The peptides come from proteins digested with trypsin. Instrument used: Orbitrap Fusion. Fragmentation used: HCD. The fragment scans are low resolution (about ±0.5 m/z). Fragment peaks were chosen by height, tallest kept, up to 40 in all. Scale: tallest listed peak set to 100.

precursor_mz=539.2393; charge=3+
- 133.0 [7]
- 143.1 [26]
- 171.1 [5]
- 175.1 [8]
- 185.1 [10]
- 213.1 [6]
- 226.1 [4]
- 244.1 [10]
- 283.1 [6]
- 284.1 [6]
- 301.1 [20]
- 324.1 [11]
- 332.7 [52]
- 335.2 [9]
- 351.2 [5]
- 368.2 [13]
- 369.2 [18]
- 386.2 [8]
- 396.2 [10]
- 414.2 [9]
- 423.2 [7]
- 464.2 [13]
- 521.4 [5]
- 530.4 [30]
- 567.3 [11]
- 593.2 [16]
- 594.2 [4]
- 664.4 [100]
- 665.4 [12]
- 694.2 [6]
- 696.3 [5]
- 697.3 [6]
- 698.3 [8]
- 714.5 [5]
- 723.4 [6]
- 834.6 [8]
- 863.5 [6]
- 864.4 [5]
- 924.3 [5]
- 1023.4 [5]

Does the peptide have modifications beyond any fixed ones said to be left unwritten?
Yes. Modification entry: carbamidomethylation on C13.

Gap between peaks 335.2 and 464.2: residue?
Peak-to-peak difference 129.0; matches glutamate (E), residue mass 129.0.

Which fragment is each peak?
175.1 = y(1), 335.2 = y(2), 464.2 = y(3), 593.2 = y(4), 694.2 = y(5), 924.3 = y(7), 723.4 = y(12)(2+), 171.1 = b(2), 714.5 = y(12)-H2O(2+), 143.1 = a(2), 664.4 = a(7), 594.2 = y(4)+i

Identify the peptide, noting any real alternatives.
GIDAHVVDDTEEC(+57.02)R (prob. 0.99)

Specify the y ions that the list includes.
y1, y2, y3, y4, y5, y7 and y12.

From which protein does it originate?
Methionine synthase (metH, A0ABU5LUC9, Sphingomonas sanguinis), residues 321 to 334; number of other genes with the same peptide: 3.

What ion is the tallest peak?
m/z: 664.4 | Ion: a(7) | Description: the first 7 residues (GIDAHVV), charge 1+, minus CO